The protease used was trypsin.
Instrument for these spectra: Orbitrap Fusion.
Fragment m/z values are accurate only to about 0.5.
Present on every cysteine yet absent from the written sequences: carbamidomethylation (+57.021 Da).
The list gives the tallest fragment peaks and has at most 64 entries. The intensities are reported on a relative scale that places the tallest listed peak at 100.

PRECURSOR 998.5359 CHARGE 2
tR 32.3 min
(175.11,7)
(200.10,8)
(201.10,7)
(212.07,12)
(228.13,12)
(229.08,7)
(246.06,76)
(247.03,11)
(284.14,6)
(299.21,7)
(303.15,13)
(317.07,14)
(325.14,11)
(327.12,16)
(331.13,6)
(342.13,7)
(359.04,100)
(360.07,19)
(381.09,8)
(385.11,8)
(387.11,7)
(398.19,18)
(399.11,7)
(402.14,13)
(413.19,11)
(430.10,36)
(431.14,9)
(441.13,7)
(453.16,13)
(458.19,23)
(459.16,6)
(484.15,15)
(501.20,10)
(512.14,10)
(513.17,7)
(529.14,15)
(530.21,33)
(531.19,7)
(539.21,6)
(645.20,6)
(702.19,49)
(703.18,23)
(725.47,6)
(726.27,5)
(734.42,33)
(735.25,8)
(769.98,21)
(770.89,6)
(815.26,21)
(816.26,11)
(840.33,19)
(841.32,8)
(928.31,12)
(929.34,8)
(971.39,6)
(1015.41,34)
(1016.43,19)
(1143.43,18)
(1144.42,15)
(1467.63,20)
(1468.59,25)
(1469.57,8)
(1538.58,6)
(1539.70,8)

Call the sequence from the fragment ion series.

Precursor (2+) at m/z 998.5359: neutral mass 1995.057 Da.

With water plus a proton (19.018) as the starting point, the y ladder from the C-terminus reads:
y1 175.11: +156.09 = R
y2 246.06: +70.95 = A
y3 303.15: +57.09 = G
y4 402.14: +98.99 = V
y5 530.21: +128.07 = K/Q
y6 645.20: +114.99 = D
y7 702.19: +56.99 = G
y8 815.26: +113.07 = L/I
y9 928.31: +113.05 = L/I
y10 1015.41: +87.10 = S
y11 1143.43: +128.02 = K/Q
y(n) 1467.63: +324.20 = a gap that this step does not resolve
y(n) 1538.58: +70.95 = A
Last y ion to whole peptide (MH+): 457.48 = a gap that this step does not resolve

b-ion ladder, read starting at the N-terminus, from a single proton (1.007):
b(n) 359.04: +358.03 = a gap that this step does not resolve
b(n) 458.19: +99.15 = V
b(n) 529.14: +70.95 = A

What the steps support is <gap 358.03>VA<gap 324.20>(K/Q)SLLGD(K/Q)VGAR; they leave the rest open. Read L as L or I.

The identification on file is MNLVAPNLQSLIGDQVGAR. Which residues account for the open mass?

358.03 Da is MNL, whose residues add up to 358.167.
324.20 Da is PNL, whose residues add up to 324.180.
Peptide mass: 1995.057 Da (calculated).

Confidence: very high, 98%
Interpreted peaks:
  359.04 b3
  246.06 y2
  702.19 y7
  430.10 a4
  1015.41 y10
  734.42 y14++
  530.21 y5
  458.19 b4
  703.18 y7 M+1
  815.26 y8
  769.98 y15++
  1467.63 y14
  360.07 b3 M+1
  1016.43 y10 M+1
  1143.43 y11
  529.14 b5
  1144.42 y11 M+1
  303.15 y3
  402.14 y4
  928.31 y9
  816.26 y8 M+1
  512.14 b5-NH3 or y5-H2O
  501.20 a5
  929.34 y9 M+1
  385.11 y4-NH3
  342.13 b3-NH3
  531.19 y5 M+1
  175.11 y1
  441.13 b4-NH3
  1538.58 y15
  459.16 b4 M+1
  645.20 y6
  331.13 a3